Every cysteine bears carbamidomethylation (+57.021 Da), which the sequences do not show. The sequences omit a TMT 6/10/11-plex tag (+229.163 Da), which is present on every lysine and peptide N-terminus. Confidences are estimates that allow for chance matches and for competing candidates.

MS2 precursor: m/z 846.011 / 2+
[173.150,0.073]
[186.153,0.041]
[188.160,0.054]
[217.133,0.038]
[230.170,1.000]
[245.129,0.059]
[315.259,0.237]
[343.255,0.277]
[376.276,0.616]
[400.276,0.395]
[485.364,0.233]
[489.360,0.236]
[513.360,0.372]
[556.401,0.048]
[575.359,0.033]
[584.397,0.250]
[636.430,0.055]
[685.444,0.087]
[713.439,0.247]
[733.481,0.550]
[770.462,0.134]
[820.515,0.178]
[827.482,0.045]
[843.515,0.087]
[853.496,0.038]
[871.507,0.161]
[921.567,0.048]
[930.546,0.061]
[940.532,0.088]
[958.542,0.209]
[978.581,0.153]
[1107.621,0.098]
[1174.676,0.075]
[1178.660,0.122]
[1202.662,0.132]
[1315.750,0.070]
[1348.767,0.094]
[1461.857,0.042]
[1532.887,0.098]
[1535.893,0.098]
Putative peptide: LGLAEGTSPFIK (0.99)
Intensity explained: 92%; Cleavages seen: 11 of 11; Protein: Non-receptor tyrosine-protein kinase TYK2 (TYK2, P29597); Species: Homo sapiens; Observed mass: 1690.007 Da
Fragment annotation:
217.133: int. PF-CO
230.170: cleaved tag
245.129: int. PF
315.259: a1
343.255: b1
376.276: y1
400.276: b2
485.364: a3
489.360: y2
513.360: b3
556.401: a4
584.397: b4
636.430: y3
685.444: a5
713.439: b5
733.481: y4
770.462: b6
820.515: y5
843.515: a7
853.496: b7-H2O
871.507: b7
921.567: y6
930.546: a8
940.532: b8-H2O
958.542: b8
978.581: y7
1107.621: y8
1178.660: y9
1202.662: b10
1315.750: b11
1348.767: y11

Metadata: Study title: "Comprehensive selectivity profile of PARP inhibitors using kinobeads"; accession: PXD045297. This one is from Homo sapiens. Experimental condition: material: lysate mix of HEK293, K-562, HepG2 cells and placenta; method: kinobeads pull-down, TMT labelled. Cleaved with trypsin.